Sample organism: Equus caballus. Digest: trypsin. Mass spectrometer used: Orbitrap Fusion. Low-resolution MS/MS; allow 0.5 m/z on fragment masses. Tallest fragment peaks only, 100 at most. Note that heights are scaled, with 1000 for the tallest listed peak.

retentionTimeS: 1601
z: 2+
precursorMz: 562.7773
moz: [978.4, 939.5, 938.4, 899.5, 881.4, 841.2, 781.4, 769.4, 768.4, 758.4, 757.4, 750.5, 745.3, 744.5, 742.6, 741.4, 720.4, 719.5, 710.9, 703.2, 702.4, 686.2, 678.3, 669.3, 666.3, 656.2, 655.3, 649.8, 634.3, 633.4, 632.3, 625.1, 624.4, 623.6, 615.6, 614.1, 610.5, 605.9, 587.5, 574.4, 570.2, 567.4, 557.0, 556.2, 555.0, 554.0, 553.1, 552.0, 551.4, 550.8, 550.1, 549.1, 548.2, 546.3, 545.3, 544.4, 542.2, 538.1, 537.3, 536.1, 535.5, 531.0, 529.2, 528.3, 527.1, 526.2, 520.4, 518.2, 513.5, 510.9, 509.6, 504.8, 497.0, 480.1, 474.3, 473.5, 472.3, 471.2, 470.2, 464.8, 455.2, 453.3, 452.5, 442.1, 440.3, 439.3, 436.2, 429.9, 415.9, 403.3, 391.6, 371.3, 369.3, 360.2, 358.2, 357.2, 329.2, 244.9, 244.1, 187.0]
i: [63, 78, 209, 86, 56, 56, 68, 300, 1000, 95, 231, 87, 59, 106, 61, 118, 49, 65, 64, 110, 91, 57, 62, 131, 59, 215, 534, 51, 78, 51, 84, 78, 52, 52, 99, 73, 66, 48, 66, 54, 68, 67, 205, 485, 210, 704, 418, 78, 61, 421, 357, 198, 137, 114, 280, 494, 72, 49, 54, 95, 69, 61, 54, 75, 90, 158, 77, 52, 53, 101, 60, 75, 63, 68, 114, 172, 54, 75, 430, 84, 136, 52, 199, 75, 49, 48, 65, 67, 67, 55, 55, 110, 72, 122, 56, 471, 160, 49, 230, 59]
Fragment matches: 439.3 [y3] | 655.3 [y5] | 768.4 [y6] | 881.4 [y7] | 938.4 [y8] | 187.0 [b2] | 244.1 [b3] | 357.2 [b4] | 470.2 [b5] | 978.4 [b9] | 329.2 [a4] | 554.0 [p-H2O++] | 358.2 [b4 13C] | 471.2 [b5 13C] | 656.2 [y5 13C] | 769.4 [y6 13C] | 939.5 [y8 13C]
Plausible peptides: {"DAGLLTDYEK": "confident"}
Elemental formula: C49H77N11O19
Theoretical neutral mass: 1123.5397 Da
Mass error: +0.3 ppm
Intensity explained: 34%
Bond coverage: 6 of 9
Stretches of unproven order: D1-A2, T6-D7, Y8-E9